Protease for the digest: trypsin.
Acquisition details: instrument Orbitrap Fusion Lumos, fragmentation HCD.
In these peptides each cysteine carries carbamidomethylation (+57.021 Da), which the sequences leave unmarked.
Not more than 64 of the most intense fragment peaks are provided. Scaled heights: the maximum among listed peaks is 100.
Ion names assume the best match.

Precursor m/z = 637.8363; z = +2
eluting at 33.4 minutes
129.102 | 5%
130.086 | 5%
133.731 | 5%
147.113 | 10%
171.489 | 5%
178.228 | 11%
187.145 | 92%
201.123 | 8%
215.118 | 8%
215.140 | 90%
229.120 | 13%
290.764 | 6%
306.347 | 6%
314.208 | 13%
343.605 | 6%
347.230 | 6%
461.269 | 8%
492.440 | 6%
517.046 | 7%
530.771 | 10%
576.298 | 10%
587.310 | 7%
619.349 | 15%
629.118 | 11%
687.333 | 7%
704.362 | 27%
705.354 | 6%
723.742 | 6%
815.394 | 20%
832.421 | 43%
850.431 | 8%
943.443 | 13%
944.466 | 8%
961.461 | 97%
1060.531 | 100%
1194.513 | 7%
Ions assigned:
147.113,y1 +K
347.230,y3 +SI
461.269,y4 +N
576.298,y5 +D
704.362,y6 +Q
832.421,y7 +Q
961.461,y8 +E
1060.531,y9 +V
530.771,y9²⁺
587.310,y10²⁺ +L
215.140,b2 +TL
314.208,b3 +V
129.102,y1-H2O
130.086,y1-NH3
687.333,y6-NH3
815.394,y7-NH3
943.443,y8-H2O
187.145,a2
201.123,internal SI
229.120,internal VE
Possible peptides:
  TLVEQQDNSIK [99%]
Formula: C53H91N15O21 | Bonds covered: 9 of 10 | Measured neutral mass: 1273.658 Da